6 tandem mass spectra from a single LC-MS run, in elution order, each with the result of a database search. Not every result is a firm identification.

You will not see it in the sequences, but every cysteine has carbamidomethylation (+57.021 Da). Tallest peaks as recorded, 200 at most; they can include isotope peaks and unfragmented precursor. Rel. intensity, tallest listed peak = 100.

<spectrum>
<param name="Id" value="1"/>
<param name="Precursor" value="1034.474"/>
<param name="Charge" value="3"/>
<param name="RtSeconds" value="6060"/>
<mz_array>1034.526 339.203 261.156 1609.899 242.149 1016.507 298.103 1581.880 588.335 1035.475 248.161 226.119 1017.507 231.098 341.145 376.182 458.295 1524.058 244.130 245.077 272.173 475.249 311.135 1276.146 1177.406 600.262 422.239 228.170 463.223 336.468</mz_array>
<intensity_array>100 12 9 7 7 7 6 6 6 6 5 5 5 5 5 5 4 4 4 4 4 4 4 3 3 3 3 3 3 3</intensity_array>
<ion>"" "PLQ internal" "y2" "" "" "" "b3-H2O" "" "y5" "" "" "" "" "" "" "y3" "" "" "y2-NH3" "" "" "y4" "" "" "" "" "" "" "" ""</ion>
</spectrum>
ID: AN[Deamidated]EPLQTEAQYDEEQDDEGHVLLVDNK as its M+1 isotope
ID confidence: long shot, 30%
Alternative assignments: ANEPLQTEAQYDEEQDDEGHVLLVDNK as its M+2 isotope - long shot, 20%; none of these - toss-up, 50%
The 1 Da shift has two readings: isotope or deamidation.

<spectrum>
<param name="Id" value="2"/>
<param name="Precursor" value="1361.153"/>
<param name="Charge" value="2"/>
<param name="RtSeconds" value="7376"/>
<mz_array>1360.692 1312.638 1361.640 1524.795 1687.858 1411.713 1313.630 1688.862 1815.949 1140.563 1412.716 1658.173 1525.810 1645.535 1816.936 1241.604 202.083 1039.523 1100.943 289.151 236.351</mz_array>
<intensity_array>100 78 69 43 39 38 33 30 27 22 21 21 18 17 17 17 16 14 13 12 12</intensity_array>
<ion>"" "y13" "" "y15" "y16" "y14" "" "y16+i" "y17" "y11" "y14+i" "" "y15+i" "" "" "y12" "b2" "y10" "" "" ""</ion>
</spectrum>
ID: SNTDSANTDKYLVATTSSSGQAYIAR
ID confidence: very likely, 90%

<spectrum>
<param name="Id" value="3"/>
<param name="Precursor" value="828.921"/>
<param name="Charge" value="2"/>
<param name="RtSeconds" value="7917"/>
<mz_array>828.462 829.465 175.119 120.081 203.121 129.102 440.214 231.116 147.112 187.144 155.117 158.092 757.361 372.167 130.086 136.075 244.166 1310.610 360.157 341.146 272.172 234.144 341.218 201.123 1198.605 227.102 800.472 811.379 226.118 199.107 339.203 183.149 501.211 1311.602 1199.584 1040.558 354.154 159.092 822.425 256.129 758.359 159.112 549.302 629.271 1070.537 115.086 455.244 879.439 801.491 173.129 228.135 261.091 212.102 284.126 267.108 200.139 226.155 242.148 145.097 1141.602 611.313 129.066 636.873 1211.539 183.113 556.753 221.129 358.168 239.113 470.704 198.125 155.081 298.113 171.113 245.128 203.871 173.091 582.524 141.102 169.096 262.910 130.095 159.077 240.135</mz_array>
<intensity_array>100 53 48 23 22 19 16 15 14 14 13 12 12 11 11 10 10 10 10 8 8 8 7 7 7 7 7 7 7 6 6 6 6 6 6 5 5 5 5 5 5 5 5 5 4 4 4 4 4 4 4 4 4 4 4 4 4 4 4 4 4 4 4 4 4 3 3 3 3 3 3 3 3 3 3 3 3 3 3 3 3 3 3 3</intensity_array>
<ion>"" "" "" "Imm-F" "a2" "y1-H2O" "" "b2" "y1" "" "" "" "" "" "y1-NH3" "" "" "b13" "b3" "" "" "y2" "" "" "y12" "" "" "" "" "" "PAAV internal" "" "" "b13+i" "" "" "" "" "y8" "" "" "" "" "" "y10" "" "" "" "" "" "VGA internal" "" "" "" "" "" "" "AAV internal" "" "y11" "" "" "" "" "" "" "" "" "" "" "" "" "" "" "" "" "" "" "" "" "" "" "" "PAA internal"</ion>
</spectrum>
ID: VMEVGAFTPAAVDLSK with a sodium ion in place of a proton (+21.982 Da); the site is not settled
ID confidence: very likely, 90%

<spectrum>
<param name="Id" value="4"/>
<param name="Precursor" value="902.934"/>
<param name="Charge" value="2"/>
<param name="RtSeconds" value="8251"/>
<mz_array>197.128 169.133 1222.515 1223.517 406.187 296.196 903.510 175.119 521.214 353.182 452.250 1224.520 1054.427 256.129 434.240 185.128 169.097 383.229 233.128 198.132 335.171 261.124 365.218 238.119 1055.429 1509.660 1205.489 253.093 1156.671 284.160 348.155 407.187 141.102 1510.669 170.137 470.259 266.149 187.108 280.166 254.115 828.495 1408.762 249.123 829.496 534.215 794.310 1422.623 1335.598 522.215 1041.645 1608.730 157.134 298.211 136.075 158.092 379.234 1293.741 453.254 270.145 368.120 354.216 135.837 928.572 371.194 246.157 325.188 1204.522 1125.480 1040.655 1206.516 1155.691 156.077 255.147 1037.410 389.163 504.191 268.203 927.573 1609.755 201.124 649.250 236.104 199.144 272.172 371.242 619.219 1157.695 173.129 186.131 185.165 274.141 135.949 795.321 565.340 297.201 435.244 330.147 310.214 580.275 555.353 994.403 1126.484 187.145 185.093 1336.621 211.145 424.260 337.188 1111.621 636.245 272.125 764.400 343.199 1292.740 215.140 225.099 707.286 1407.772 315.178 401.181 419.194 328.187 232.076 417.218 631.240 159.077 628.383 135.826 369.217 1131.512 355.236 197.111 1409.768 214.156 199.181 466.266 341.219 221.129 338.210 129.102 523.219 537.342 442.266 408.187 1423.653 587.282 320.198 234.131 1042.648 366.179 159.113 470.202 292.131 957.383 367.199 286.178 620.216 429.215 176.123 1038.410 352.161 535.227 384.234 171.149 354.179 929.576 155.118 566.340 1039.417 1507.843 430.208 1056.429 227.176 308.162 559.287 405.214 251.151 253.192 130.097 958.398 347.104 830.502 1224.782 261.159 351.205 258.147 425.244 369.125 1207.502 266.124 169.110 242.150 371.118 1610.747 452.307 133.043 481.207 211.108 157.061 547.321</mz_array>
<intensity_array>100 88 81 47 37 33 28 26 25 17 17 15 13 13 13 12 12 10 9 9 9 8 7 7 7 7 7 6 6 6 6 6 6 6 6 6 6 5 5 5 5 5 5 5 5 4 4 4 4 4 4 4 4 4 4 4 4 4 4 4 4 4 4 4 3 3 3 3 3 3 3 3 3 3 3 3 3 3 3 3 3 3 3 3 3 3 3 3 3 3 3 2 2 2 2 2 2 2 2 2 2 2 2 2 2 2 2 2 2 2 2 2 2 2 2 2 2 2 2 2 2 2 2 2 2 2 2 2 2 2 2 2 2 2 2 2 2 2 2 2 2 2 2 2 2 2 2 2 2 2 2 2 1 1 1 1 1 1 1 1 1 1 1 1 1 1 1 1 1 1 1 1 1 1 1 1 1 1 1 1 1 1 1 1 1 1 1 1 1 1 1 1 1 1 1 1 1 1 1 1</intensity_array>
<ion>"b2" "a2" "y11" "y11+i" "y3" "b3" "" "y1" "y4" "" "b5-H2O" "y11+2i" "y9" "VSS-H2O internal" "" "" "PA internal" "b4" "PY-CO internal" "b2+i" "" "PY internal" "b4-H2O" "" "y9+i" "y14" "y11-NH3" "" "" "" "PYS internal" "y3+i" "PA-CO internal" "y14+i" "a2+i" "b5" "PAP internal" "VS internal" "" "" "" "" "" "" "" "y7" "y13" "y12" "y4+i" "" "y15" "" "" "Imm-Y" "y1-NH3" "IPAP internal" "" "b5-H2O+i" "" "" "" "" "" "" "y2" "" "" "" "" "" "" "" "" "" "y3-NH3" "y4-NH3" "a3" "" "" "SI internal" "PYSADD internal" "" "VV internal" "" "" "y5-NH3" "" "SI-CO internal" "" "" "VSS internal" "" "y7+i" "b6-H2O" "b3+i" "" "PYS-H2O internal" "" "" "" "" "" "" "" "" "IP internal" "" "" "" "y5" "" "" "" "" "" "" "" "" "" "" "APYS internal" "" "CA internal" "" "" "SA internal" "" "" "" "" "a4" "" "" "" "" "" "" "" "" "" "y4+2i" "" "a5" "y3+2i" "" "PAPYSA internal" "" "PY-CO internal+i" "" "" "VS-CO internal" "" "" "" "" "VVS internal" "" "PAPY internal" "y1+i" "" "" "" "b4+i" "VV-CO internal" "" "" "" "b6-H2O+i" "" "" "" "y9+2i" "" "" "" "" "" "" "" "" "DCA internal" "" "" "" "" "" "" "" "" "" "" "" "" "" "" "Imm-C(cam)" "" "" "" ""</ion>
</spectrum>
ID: PVVSSIPAPYSADDCAR
ID confidence: near certain, 99%

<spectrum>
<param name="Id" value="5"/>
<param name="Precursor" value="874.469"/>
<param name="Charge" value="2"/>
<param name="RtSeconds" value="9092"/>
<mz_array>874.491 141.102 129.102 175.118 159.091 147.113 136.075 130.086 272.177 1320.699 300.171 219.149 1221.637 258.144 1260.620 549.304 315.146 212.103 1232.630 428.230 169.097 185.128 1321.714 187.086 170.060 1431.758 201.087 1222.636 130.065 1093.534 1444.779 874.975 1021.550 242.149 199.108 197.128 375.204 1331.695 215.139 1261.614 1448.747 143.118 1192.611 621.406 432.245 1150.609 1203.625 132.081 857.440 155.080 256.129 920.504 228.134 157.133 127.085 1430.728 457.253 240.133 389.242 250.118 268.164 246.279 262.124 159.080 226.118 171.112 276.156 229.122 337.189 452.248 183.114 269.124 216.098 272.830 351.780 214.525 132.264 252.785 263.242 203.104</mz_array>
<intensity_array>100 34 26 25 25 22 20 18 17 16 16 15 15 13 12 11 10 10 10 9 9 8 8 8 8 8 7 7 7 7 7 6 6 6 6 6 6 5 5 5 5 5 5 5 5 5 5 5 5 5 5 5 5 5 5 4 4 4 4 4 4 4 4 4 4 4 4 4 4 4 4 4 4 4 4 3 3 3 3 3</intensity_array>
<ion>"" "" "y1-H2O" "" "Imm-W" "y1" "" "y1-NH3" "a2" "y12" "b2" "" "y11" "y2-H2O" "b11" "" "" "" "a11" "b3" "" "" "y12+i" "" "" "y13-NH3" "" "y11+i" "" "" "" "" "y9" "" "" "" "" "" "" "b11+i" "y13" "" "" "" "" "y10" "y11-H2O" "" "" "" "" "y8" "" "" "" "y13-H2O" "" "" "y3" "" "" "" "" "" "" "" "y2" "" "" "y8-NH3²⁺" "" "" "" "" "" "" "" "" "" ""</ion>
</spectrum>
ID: IWQVAETLPAEVLEK plus a sodium ion in place of a proton (+21.982 Da), site not determined
ID confidence: very likely, 90%

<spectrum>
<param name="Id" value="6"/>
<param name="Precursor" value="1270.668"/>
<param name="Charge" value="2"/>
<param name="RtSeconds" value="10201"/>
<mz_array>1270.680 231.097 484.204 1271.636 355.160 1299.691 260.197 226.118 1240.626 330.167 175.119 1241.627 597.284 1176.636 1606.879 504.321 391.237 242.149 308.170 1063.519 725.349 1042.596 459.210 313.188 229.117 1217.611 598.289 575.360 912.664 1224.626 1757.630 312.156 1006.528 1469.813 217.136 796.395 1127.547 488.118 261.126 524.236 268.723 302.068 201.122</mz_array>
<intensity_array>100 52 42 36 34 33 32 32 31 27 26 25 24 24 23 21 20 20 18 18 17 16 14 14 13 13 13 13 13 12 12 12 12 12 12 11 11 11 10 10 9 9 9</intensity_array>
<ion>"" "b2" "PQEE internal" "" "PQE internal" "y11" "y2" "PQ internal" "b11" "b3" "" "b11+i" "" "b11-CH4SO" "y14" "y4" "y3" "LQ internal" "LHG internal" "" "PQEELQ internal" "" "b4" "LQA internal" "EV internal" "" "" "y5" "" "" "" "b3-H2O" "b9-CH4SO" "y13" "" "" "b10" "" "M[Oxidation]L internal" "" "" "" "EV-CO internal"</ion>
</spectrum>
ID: TEVETM[Oxidation]LLHGLPQEELQALMLK as its M+1 isotope
ID confidence: near certain, 99%

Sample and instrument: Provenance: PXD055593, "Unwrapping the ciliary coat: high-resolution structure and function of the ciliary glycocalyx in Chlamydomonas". This sample is of Chlamydomonas reinhardtii origin. Experimental condition: strain: M32; genotype: wild type; material: isolated cilia. Proteolysis: trypsin. The instrument was Q Exactive HF, and the fragmentation method was HCD.